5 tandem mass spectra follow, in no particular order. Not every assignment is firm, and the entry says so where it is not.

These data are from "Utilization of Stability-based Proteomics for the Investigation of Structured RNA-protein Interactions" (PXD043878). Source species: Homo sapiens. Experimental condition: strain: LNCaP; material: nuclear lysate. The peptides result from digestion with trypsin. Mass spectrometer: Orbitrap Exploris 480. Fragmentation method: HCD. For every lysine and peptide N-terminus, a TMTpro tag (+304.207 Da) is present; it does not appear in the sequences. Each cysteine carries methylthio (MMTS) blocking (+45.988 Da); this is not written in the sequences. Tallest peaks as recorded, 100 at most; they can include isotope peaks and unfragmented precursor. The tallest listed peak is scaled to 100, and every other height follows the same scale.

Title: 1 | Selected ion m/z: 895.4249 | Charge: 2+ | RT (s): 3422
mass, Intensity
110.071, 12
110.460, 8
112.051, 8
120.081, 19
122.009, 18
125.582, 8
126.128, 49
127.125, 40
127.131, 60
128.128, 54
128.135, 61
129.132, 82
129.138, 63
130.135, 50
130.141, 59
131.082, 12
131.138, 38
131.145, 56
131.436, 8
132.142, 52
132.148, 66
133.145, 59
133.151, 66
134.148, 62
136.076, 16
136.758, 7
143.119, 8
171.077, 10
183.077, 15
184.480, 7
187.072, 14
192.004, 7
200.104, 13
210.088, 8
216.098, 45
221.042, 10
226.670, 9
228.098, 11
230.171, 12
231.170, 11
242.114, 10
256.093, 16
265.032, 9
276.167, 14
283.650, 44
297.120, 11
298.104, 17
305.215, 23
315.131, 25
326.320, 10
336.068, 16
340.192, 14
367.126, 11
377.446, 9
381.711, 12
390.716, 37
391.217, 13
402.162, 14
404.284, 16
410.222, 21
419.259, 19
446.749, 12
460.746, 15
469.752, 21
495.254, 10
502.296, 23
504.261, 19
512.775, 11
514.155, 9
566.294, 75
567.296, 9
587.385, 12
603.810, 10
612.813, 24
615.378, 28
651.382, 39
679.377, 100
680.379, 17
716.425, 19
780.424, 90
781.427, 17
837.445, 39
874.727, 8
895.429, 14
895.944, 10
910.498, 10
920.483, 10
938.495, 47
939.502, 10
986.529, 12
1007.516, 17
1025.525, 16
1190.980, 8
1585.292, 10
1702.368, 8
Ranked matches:
1. NM[Oxidation]ITGTSQADCAVL, high, 99%
PTMs: oxidation on M2 | Chemical formula: C66[13C]7H125N17[15N]2O26S3 | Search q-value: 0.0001 | Termini: one end was not made by the enzyme
Annotated peaks:
126.128: reporter ion
127.125: reporter ion
127.131: reporter ion
128.128: reporter ion
128.135: reporter ion
129.132: reporter ion
129.138: reporter ion
130.135: reporter ion
130.141: reporter ion
131.138: reporter ion
131.145: reporter ion
132.142: reporter ion
132.148: reporter ion
133.145: reporter ion
133.151: reporter ion
134.148: reporter ion
231.170: y2
305.215: whole tag
315.131: int. QAD
336.068: int. ADC
402.162: int. SQAD
419.259: b1
502.296: b2-CH4SO
566.294: b2
567.296: b2 iso1
615.378: b3-CH4SO
651.382: a3
679.377: b3
680.379: b3 iso1
716.425: b4-CH4SO
780.424: b4
781.427: b4 iso1
837.445: b5
895.429: precursor 2+
910.498: a6
920.483: b6-H2O
938.495: b6
939.502: b6 iso1
1007.516: b7-H2O
1025.525: b7

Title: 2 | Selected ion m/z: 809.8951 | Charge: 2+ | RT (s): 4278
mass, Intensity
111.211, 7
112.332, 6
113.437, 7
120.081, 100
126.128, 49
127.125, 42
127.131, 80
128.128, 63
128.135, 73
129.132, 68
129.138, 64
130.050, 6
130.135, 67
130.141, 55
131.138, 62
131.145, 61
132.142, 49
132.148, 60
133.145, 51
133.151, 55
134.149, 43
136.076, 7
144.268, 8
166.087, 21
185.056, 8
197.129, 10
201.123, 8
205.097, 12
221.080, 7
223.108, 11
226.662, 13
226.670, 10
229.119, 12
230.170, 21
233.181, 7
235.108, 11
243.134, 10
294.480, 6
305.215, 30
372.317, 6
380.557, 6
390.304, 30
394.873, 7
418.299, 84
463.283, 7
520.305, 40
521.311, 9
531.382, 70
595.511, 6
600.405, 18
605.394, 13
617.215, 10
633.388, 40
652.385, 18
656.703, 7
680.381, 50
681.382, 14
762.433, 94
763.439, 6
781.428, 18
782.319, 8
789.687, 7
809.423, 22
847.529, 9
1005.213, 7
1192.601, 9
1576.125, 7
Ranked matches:
1. TGGLEIDSDFGGF, high, 99%
PTMs: only the fixed ones | Chemical formula: C66[13C]7H108N14[15N]2O25 | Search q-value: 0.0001 | Termini: one end was not made by the enzyme
Annotated peaks:
120.081: immonium F
126.128: reporter ion
127.125: reporter ion
127.131: reporter ion
128.128: reporter ion
128.135: reporter ion
129.132: reporter ion
129.138: reporter ion
130.135: reporter ion
130.141: reporter ion
131.138: reporter ion
131.145: reporter ion
132.142: reporter ion
132.148: reporter ion
133.145: reporter ion
133.151: reporter ion
134.149: reporter ion
166.087: y1
205.097: y2-H2O
223.108: y2
305.215: whole tag
463.283: b2
520.305: b3
521.311: b3 iso1
605.394: a4
633.388: b4
762.433: b5
763.439: b5 iso1
1192.601: b9

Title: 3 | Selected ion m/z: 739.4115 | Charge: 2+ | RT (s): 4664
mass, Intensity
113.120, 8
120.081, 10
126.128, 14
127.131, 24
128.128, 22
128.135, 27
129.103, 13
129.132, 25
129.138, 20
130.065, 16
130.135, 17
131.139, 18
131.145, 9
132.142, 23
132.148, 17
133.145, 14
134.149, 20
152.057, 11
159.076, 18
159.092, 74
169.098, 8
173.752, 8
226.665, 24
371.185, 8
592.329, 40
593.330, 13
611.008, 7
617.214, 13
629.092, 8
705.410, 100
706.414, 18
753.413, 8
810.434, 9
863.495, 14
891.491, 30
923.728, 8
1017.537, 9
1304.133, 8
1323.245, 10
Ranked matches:
1. GTELWLGVDAL, low, 50%
2. something unlisted, low, 50%
Annotated peaks:
126.128: reporter ion
127.131: reporter ion
128.128: reporter ion
128.135: reporter ion
129.132: reporter ion
129.138: reporter ion
130.135: reporter ion
131.139: reporter ion
131.145: reporter ion
132.142: reporter ion
132.148: reporter ion
133.145: reporter ion
134.149: reporter ion
159.092: immonium W
592.329: b3
593.330: b3 iso1
705.410: b4
706.414: b4 iso1
863.495: a5
891.491: b5

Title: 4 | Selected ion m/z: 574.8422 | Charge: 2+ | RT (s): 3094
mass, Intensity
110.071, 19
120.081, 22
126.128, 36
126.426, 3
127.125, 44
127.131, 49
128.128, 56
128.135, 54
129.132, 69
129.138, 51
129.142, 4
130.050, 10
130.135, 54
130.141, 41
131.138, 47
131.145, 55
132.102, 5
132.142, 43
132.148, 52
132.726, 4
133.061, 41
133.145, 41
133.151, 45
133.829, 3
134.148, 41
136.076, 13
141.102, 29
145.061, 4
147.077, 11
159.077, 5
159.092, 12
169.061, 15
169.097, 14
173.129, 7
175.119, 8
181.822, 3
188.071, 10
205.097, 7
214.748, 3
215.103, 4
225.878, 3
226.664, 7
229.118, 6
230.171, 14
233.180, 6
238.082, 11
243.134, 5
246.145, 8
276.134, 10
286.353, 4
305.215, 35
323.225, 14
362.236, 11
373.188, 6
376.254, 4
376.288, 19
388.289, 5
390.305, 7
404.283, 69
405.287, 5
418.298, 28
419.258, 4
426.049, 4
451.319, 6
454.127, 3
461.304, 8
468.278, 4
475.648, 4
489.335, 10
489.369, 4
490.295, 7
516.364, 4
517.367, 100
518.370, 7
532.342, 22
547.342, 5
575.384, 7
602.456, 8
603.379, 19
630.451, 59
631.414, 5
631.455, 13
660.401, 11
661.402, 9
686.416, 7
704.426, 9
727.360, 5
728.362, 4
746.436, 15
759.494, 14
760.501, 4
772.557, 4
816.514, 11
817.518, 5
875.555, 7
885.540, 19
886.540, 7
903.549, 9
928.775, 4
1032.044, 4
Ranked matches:
1. VLIEGSIN, high, 98%
PTMs: only the fixed ones | Chemical formula: C45[13C]7H90N10[15N]2O16 | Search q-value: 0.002 | Termini: one end was not made by the enzyme
Annotated peaks:
126.128: reporter ion
127.125: reporter ion
127.131: reporter ion
128.128: reporter ion
128.135: reporter ion
129.132: reporter ion
129.138: reporter ion
129.142: reporter ion
130.135: reporter ion
130.141: reporter ion
131.138: reporter ion
131.145: reporter ion
132.142: reporter ion
132.148: reporter ion
133.145: reporter ion
133.151: reporter ion
134.148: reporter ion
229.118: y2-NH3
246.145: y2
305.215: whole tag
376.288: a1
404.283: b1
405.287: b1 iso1
489.369: a2
517.367: b2
518.370: b2 iso1
602.456: a3
630.451: b3
631.455: b3 iso1
759.494: b4
760.501: b4 iso1
816.514: b5
817.518: b5 iso1
875.555: a6
885.540: b6-H2O
886.540: b6-H2O iso1
903.549: b6

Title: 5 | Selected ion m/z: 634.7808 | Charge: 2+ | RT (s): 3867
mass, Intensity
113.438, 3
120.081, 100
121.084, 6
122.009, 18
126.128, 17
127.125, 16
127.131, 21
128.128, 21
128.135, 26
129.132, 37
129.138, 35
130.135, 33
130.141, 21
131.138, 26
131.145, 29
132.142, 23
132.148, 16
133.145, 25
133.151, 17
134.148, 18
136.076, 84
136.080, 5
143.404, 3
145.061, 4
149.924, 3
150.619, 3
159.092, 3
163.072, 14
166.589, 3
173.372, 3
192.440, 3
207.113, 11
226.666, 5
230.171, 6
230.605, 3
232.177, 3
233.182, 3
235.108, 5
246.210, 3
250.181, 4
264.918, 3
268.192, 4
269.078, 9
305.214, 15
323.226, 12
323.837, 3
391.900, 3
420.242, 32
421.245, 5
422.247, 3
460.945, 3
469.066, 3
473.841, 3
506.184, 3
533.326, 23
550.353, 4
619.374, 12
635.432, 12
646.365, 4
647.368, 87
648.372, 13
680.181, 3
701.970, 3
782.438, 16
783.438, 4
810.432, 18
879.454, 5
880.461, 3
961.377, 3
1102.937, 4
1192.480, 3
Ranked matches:
1. DLNYCFSG, fairly high, 90%
PTMs: only the fixed ones | Chemical formula: C49[13C]7H82N10[15N]2O17S2 | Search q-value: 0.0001 | Termini: one end was not made by the enzyme
Annotated peaks:
120.081: immonium F
121.084: immonium F iso1
126.128: reporter ion
127.125: reporter ion
127.131: reporter ion
128.128: reporter ion
128.135: reporter ion
129.132: reporter ion
129.138: reporter ion
130.135: reporter ion
130.141: reporter ion
131.138: reporter ion
131.145: reporter ion
132.142: reporter ion
132.148: reporter ion
133.145: reporter ion
133.151: reporter ion
134.148: reporter ion
136.076: immonium Y
145.061: y2-H2O
163.072: y2
207.113: int. FS-CO
235.108: int. FS
305.214: whole tag
420.242: b1
421.245: b1 iso1
533.326: b2
619.374: a3
647.368: b3
648.372: b3 iso1
782.438: a4
783.438: a4 iso1
810.432: b4